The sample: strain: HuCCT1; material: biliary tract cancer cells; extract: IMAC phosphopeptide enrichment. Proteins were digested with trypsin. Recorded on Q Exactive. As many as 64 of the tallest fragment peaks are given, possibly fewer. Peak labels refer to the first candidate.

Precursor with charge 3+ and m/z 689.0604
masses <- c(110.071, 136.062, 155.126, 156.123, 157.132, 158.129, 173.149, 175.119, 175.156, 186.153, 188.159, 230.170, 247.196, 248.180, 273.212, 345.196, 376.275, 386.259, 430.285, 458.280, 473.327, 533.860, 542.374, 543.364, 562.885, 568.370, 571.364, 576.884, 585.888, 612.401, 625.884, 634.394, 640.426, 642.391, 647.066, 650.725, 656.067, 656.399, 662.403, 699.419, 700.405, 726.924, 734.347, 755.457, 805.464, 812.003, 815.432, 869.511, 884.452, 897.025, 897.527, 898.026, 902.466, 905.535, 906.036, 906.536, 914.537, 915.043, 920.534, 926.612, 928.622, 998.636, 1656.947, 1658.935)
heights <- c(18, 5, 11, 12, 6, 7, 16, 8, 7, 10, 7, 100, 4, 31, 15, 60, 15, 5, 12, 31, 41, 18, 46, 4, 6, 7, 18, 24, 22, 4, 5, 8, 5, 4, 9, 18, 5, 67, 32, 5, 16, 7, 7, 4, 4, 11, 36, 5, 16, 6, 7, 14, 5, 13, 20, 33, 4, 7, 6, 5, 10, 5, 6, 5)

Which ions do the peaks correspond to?
376.275: y1 | 473.327: y2 | 542.374: y5²⁺ | 345.196: b1 | 458.280: b2 | 571.364: b3 | 700.405: b4 | 815.432: b5 | 612.401: y3-NH3 | 533.860: y5-NH3²⁺ | 576.884: y6-H3PO4²⁺ | 634.394: y7-H3PO4²⁺ | 755.457: y9-H3PO4²⁺ | 812.003: y10-H3PO4²⁺ | 884.452: b6-H3PO4 | 430.285: a2 | 543.364: a3 | 656.399: parent-H3PO4³⁺ | 230.170: tag ion

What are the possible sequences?
(tmt)-DLLEDS(ph)PK(tmt)RPK(tmt), very high, 99%